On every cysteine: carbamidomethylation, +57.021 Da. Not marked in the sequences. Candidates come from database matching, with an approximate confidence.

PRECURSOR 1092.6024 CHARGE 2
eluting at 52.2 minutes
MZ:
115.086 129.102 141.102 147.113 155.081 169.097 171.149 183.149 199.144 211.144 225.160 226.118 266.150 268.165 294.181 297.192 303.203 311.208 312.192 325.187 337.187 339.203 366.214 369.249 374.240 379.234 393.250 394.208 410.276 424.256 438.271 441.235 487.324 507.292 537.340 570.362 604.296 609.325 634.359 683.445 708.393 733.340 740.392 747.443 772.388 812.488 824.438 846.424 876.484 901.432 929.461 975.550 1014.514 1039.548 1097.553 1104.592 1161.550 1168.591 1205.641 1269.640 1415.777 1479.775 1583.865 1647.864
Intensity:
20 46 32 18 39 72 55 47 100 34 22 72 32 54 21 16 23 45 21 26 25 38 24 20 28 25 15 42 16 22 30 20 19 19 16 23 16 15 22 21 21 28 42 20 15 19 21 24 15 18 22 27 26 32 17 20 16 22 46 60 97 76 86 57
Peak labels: y1 (147.11) | y3 (303.20) | y4 (374.24) | y5 (487.32) | y6 (634.36) | y7 (747.44) | y8 (876.48) | y9 (1039.55) | y10 (1168.59) | y11 (1269.64) | y13 (1479.78) | y13++ (740.39) | y15 (1647.86) | y15++ (824.44) | b2 (199.14) | b4 (369.25) | b6 (537.34) | y1-H2O (129.10) | y6-CH4SO (570.36) | y7-CH4SO (683.45) | y8-CH4SO (812.49) | y9-CH4SO (975.55) | y10-CH4SO (1104.59) | y11-CH4SO (1205.64) | y13-CH4SO (1415.78) | y13-CH4SO++ (708.39) | y15-CH4SO (1583.87) | a2 (171.15) | internal-GPA (226.12) | internal-PAP (266.15) | internal-IGP (268.17) | internal-PIT-H2O (294.18) | internal-PIT (312.19) | internal-PAPA (337.19) | internal-IGPA (339.20) | internal-PAPI (379.23) | internal-PITE (441.24) | internal-PITEY (604.30) | internal-PAPITE (609.33) | internal-PITEYE (733.34)
Candidate: VVIGPAPAPITEYELM[+15.9949]IAGVK
How sure: 99%
Mods: oxidation on M16
Formula: C101H166N22O29S
Error: -0.4 ppm
Explained intensity: 68%
Bonds covered: 14 of 20
Precursor neutral mass: 2183.190 Da

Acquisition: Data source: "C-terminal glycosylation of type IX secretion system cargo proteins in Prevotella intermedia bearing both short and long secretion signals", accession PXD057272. Species: Prevotella intermedia ATCC 25611 = DSM 20706. The sample: strain: ATCC 25611; medium: brain-heart infusion and tryptic soy broth with hemin, vitamin K and cysteine; time: 24 h growth. Peptides were generated by digestion with trypsin. The experiment used Orbitrap Fusion Lumos as its mass spectrometer.